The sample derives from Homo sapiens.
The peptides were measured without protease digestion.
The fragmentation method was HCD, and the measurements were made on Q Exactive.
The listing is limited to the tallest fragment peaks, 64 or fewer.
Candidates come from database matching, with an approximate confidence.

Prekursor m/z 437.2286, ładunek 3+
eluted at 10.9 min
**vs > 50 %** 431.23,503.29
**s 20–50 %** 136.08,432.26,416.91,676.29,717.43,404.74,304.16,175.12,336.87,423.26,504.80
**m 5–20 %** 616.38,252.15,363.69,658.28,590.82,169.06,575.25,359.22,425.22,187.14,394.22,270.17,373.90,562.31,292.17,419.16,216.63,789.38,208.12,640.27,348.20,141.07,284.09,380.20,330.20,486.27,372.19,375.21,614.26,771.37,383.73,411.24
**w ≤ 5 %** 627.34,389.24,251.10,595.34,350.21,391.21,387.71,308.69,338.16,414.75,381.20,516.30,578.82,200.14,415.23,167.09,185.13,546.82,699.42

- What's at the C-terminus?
  R, arginine.

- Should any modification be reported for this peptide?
  No, nothing to report.

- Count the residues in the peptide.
  It has 11 residues.

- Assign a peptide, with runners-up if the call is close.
  EGDYKTIAKER
Conf.: firm

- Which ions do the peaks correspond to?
  - 136.08: imm. Y
- 169.06: b2-H2O
- 175.12: y1
- 185.13: internal IA
- 200.14: internal AK
- 208.12: y3-NH3²⁺
- 216.63: y3²⁺
- 252.15: y4²⁺
- 284.09: b3-H2O
- 292.17: internal YK
- 304.16: y2
- 308.69: y5²⁺
- 336.87: y8³⁺
- 350.21: y6-H2O²⁺
- 359.22: y6²⁺
- 375.21: y9³⁺
- 394.22: y10³⁺
- 414.75: y7-NH3²⁺
- 415.23: y3-NH3
- 423.26: y7²⁺
- 431.23: parent-H2O³⁺
- 432.26: y3
- 486.27: y4-NH3
- 503.29: y4
- 504.80: y8²⁺
- 562.31: y9²⁺
- 575.25: b5-H2O
- 590.82: y10²⁺
- 616.38: y5
- 676.29: b6-H2O
- 699.42: y6-H2O
- 717.43: y6
- 789.38: b7-H2O